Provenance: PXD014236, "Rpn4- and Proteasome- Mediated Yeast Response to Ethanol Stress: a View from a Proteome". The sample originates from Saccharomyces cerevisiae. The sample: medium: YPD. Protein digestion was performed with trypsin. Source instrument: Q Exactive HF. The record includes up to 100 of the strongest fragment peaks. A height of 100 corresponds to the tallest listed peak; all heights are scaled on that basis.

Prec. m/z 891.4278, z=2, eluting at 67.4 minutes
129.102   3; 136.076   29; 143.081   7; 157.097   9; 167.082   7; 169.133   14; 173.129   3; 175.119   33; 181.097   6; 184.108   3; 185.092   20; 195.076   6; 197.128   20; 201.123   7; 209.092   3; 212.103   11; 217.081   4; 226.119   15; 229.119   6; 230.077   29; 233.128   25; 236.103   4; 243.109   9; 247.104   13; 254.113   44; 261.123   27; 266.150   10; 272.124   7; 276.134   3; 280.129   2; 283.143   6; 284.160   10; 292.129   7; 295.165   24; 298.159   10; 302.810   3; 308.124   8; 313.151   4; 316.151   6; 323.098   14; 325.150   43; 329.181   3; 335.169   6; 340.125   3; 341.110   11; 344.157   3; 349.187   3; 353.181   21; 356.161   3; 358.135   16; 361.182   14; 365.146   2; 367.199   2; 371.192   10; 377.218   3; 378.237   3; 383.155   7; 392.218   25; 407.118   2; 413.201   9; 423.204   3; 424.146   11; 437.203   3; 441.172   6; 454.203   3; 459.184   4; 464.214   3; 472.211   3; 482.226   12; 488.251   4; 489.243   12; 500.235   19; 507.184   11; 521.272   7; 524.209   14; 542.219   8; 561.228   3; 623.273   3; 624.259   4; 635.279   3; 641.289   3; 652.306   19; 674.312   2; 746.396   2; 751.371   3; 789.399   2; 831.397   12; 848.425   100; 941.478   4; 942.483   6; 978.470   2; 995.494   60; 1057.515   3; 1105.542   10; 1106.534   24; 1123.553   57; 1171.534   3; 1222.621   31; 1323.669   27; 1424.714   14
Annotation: 175.119 is y1+ | 361.182 is y3+ | 489.243 is y4+ | 652.306 is y5+ | 751.371 is y6+ | 848.425 is y7+ | 995.494 is y8+ | 1123.553 is y9+ | 1222.621 is y10+ | 1323.669 is y11+ | 1424.714 is y12+ | 230.077 is b2+ | 358.135 is b3+ | 459.184 is b4+ | 344.157 is y3-NH3+ | 472.211 is y4-NH3+ | 635.279 is y5-NH3+ | 831.397 is y7-NH3+ | 978.470 is y8-NH3+ | 1105.542 is y9-H2O+ | 1106.534 is y9-NH3+ | 340.125 is b3-H2O+ | 341.110 is b3-NH3+ | 441.172 is b4-H2O+ | 542.219 is b5-H2O+ | 641.289 is b6-H2O+ | 169.133 is PV-CO internal | 173.129 is TV-CO internal | 197.128 is PV internal | 201.123 is TV internal | 243.109 is NQ internal | 276.134 is QF internal | 292.129 is YQ internal | 329.181 is TVQ internal | 488.251 is PVYQ internal | 674.312 is PVYQGE internal | 136.076 is immonium Y
Putative IDs:
#1 DNQTTVQFPVYQGER, 99%
Modifications: none
Elemental formula: C77H116N22O27
Mass error: +1.7 ppm
Matched intensity: 52%
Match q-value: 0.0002
Precursor neutral mass: 1780.841 Da
Peptide ends: one end was not made by the enzyme